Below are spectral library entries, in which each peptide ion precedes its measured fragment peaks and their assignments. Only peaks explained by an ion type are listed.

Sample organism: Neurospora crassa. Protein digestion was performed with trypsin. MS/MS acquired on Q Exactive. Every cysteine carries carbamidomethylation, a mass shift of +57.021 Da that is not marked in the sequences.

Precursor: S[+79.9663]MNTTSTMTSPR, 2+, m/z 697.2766
- 175.119	999 <y1>
- 255.146	188 <y2-17>
- 272.172	373 <y2>
- 315.113	673 <b3-98>
- 359.203	219 <y3>
- 460.252	208 <y4>
- 692.338	246 <y6>
- 779.374	487 <y7>
- 880.419	436 <y8>
- 981.465	385 <y9>
Assignment confidence: 0.99

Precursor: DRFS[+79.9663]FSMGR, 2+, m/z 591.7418
- 104.053	98 <imm. M>
- 112.087	218 <imm. R-17>
- 120.081	484 <imm. F>
- 158.092	250 <y1-17>
- 175.119	550 <y1>
- 215.114	98 <y2-17>
- 255.109	257 <b2-17>
- 272.136	132 <b2>
- 450.212	105 <y4>
- 485.240	580 <y8-98^2+>
- 488.227	87 <b4-98>
- 542.754	999 <precursor-98^2+>
- 597.279	132 <y5>
- 666.300	135 <y6-98>
- 813.361	209 <y7-98>
Assignment confidence: 0.99

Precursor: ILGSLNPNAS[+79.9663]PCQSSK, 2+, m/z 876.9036
- 129.103	327 <y1-18>
- 147.113	197 <y1>
- 199.181	851 <a2>
- 200.140	352 <internal LN-28>
- 212.103	197 <internal NP>
- 227.176	532 <b2>
- 228.134	480 <internal LN>
- 240.135	534 <internal LGS-18>
- 258.145	349 <internal LGS>
- 284.197	233 <b3>
- 321.177	296 <y3>
- 343.234	214 <a4>
- 353.219	516 <b4-18>
- 371.229	319 <b4>
- 449.233	189 <y4>
- 529.240	220 <y10-98^2+>
- 706.320	953 <y6>
- 775.342	190 <y7-98>
- 846.379	321 <y8-98>
- 1057.474	999 <y10-98>
- 1155.452	257 <y10>
- 1171.516	154 <y11-98>
Assignment confidence: 0.99